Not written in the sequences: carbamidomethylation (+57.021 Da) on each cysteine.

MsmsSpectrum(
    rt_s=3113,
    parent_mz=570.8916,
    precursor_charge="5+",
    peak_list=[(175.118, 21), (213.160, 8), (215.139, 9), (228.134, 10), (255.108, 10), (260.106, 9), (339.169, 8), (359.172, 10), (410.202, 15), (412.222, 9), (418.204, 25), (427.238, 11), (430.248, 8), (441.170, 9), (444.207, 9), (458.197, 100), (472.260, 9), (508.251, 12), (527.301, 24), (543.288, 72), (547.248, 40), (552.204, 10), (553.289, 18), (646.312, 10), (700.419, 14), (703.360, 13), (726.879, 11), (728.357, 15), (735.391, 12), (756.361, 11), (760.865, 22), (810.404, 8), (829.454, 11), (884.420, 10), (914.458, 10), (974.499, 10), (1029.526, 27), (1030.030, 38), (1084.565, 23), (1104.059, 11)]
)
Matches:
* LEGERDITLGFVDLLRDDFVEQDR, very likely
Chemical formula: C124H196N34O43
Theoretical neutral mass: 2849.4196 Da
Error: +0.7 ppm
Explained intensity: 48%
Cleavages seen: 10 of 23
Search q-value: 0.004
Order not shown by the fragments: L1-T8, L9-G10, L14-D18, Q22-D23
Peaks accounted for: 458.20 int. GERD, 547.25 y4, 1030.03 b18++ iso1, 1029.53 b18++, 418.20 y3, 1084.57 b10, 760.87 y12++, 175.12 y1, 703.36 y11++, 646.31 y5, 914.46 b8, 215.14 a2, 810.40 y13++

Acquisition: Sample origin: Nicotiana benthamiana. Experimental condition: material: leaf; treatment: AZD-8055 (TOR inhibitor); dose: 10 µM. Proteolysis was carried out with trypsin. Fragmentation was carried out by HCD, with Q Exactive as the instrument.